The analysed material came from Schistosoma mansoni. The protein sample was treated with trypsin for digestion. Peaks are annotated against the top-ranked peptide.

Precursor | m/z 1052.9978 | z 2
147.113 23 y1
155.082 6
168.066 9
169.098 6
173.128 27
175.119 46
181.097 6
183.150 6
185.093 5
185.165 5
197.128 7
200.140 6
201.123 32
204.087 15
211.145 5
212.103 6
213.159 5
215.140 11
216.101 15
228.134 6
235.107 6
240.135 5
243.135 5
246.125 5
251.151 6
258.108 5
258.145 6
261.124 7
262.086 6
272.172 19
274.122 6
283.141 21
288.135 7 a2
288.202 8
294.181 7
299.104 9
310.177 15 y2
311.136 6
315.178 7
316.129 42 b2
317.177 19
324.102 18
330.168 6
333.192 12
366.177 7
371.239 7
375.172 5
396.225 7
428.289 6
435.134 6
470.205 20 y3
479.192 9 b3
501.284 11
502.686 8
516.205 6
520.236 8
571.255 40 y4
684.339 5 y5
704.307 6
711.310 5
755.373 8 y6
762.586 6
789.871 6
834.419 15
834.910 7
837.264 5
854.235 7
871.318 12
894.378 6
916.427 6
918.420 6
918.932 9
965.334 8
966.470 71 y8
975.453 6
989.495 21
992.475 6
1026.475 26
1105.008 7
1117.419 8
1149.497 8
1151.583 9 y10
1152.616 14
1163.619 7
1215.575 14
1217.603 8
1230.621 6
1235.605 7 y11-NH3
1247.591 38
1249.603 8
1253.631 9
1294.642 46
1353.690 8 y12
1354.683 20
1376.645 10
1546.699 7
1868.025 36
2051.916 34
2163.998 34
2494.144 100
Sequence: WEYC(cam)LTTGKPNAITC(cam)YK (secure)
Mods: carbamidomethylation on C4 and carbamidomethylation on C15 | Elemental formula: C94H141N23O28S2 | Monoisotopic mass: 2103.9758 Da | Precursor mass error: +2.5 ppm | Intensity explained: 20% | Cleavages seen: 11 of 16 | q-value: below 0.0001 | Precursor neutral mass: 2103.981 Da | Stretches of unproven order: W1-E2, C4-L5, G8-K9, P10-N11